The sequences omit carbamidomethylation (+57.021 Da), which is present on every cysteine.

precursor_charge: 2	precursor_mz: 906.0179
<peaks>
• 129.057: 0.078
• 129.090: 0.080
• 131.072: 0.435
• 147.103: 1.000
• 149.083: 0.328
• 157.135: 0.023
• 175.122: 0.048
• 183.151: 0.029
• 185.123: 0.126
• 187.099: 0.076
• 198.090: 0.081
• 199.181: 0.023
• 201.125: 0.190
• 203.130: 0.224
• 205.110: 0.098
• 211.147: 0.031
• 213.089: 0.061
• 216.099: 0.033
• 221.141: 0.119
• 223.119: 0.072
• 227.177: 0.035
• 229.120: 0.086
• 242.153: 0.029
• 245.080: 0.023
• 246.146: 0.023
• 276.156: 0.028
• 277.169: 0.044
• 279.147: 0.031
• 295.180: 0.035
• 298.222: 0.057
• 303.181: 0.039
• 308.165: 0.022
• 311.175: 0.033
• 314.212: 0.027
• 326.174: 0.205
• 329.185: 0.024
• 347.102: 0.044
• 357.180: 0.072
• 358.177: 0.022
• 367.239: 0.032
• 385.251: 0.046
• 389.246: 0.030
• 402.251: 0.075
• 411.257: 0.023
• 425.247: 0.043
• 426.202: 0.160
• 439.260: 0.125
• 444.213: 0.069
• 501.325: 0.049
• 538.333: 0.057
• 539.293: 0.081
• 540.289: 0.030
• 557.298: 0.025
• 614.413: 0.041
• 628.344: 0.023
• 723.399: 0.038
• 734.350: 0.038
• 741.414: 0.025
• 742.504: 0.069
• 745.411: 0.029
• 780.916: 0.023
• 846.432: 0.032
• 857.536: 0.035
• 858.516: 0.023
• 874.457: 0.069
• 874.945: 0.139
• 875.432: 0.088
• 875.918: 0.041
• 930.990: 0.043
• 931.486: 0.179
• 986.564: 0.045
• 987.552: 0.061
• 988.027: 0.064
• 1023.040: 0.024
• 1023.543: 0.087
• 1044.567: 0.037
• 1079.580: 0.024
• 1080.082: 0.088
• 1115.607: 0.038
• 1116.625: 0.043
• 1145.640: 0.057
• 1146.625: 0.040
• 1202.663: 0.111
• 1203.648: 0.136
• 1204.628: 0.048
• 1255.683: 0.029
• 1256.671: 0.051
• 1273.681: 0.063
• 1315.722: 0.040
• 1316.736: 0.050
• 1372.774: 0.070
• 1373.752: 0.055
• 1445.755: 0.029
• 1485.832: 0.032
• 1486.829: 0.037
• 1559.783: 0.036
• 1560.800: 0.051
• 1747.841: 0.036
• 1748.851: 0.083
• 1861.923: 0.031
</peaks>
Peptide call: DPILVQTLWQDIIEK
Confidence: 0.90
Other candidates: none found
Molecular formula: C84H135N19O25
Share of listed intensity explained: 15%
From protein: Nuclear pore complex protein Nup155 (NUP155, O75694)
Location: 1213-1227
Observed mass: 1810.021 Da
Termini: one end was not made by the enzyme
Peak identities: {"276.156": "y2", "389.246": "y3", "745.411": "y6", "931.486": "y7", "1044.567": "y8", "1145.640": "y9", "1273.681": "y10", "1372.774": "y11", "1485.832": "y12", "213.089": "b2", "326.174": "b3", "439.260": "b4", "538.333": "b5", "1255.683": "y10-H2O", "1256.671": "y10-NH3", "628.344": "y10-H2O++", "308.165": "b3-H2O", "1486.829": "y12 isotope"}

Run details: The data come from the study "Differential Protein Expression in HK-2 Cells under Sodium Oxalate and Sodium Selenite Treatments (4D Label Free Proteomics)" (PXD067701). Organism: Homo sapiens. Urea lysis, FASP trypsin digestion; nanoLC (EASY nLC 1200, 30 cm C18, 150 min gradient) on Q Exactive HF-X, data-dependent acquisition, HCD top 60. Sample details: strain: HK-2; material: cells; treatment: sodium oxalate. Enzymatic digestion was performed using trypsin. The experiment used HCD for fragmentation.